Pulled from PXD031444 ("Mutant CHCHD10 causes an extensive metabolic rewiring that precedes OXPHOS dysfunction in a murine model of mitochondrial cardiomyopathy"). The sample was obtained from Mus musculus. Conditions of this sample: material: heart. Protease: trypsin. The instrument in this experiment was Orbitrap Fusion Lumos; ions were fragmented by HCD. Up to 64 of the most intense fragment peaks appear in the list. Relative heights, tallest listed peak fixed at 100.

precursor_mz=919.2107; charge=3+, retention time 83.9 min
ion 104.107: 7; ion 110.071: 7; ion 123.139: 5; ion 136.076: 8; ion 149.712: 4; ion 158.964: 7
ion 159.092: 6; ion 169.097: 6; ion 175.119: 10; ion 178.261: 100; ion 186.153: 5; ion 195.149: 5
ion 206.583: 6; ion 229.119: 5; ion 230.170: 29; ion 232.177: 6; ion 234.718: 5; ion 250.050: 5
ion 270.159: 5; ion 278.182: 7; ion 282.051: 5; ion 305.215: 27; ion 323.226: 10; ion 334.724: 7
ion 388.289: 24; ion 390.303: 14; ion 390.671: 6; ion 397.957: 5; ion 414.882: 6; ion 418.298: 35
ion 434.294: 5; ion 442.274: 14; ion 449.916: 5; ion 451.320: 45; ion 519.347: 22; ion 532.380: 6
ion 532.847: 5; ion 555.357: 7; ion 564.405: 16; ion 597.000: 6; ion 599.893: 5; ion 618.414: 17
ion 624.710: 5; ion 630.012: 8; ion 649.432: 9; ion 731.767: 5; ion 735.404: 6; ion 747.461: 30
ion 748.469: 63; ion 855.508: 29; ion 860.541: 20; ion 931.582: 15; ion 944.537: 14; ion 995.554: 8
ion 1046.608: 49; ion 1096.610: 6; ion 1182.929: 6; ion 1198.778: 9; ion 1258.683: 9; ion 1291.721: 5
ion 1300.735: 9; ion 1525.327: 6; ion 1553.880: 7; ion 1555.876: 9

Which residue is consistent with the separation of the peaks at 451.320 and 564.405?
Subtraction gives 113.085, which matches the residue mass of leucine or isoleucine (L/I) (113.084).

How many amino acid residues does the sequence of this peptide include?
Residue count: 16.

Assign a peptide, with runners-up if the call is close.
(tmtpro)-LTVELADPDAEVK(tmtpro)W(ox)LK(tmtpro), high, 90%

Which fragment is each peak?
748.469 [y3-H2O], 1046.608 [b7], 451.320 [y1], 418.298 [b1], 747.461 [b4], 855.508 [y9^2], 305.215 [intact tag], 519.347 [b2], 860.541 [b5], 618.414 [b3], 564.405 [y2], 931.582 [b6], 390.303 [a1], 944.537 [int(PDAEVK(tmtpro))], 1198.778 [y4], 649.432 [y5^2], 1258.683 [b9], 1096.610 [b14^2], 159.092 [Imm-W], 532.380 [int(VK(tmtpro))], 599.893 [y4^2], 434.294 [y1-NH3], 229.119 [int(VE)]

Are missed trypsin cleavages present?
Missed cleavages: 1; C-terminal to K13.

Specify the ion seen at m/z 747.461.
The m/z 747.461 peak is b4, meaning the first 4 residues (LTVE), charge 1+.